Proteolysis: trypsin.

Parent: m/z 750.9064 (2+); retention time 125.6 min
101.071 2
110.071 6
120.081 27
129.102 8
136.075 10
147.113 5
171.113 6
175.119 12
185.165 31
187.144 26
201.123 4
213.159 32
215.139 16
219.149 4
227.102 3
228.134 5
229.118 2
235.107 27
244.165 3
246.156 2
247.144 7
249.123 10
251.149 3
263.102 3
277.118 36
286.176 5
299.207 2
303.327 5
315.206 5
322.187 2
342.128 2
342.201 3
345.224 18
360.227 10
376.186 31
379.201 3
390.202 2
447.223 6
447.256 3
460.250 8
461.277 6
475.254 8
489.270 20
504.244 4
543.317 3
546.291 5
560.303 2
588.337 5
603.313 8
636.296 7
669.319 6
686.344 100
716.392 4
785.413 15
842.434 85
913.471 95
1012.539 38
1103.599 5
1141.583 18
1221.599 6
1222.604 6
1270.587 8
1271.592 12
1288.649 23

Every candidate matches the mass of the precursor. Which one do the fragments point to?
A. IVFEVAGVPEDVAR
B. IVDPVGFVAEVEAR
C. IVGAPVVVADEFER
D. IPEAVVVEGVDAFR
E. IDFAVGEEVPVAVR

A, which is IVFEVAGVPEDVAR. Totals of matched b and y ions: 16 for A, 5 for B, 3 for C, 2 for D and 7 for E.

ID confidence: 99%
Fragment assignments: 120.081 -> F immonium | 171.113 -> int. VA | 175.119 -> y1 | 185.165 -> a2 | 201.123 -> int. EV-CO | 213.159 -> b2 | 219.149 -> int. VF-CO | 227.102 -> int. PE | 228.134 -> int. VAG | 229.118 -> int. EV | 246.156 -> y2 | 247.144 -> int. VF | 249.123 -> int. FE-CO | 277.118 -> int. FE | 342.128 -> int. PED | 345.224 -> y3 | 360.227 -> b3 | 376.186 -> int. VFE | 447.223 -> int. FEVA | 460.250 -> y4 | 461.277 -> a4 | 475.254 -> int. VFEV | 489.270 -> b4 | 588.337 -> b5 | 669.319 -> y6-NH3 | 686.344 -> y6 | 716.392 -> b7 | 785.413 -> y7 | 842.434 -> y8 | 913.471 -> y9 | 1012.539 -> y10 | 1141.583 -> y11 | 1288.649 -> y12